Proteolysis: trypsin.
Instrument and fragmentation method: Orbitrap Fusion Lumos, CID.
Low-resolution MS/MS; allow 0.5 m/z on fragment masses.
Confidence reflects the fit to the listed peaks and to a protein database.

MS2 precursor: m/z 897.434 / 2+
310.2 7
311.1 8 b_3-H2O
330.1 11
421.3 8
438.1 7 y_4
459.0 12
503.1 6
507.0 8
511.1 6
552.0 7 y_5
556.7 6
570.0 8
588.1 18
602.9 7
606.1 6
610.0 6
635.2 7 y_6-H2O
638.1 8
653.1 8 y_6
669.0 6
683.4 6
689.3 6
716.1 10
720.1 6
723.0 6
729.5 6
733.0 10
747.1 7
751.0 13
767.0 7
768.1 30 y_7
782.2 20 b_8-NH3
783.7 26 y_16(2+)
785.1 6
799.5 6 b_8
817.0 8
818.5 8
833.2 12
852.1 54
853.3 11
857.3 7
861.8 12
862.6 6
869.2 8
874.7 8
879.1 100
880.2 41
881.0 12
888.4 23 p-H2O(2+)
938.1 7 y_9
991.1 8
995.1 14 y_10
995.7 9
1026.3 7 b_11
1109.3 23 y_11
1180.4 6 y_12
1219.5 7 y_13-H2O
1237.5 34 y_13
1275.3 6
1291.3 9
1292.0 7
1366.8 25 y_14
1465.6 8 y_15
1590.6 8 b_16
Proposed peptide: NITVEGANGGLDTNYAGK (0.99)
Modifications: none
Intensity explained: 35%
Cleavages seen: 13 of 17
Measured neutral mass: 1792.853 Da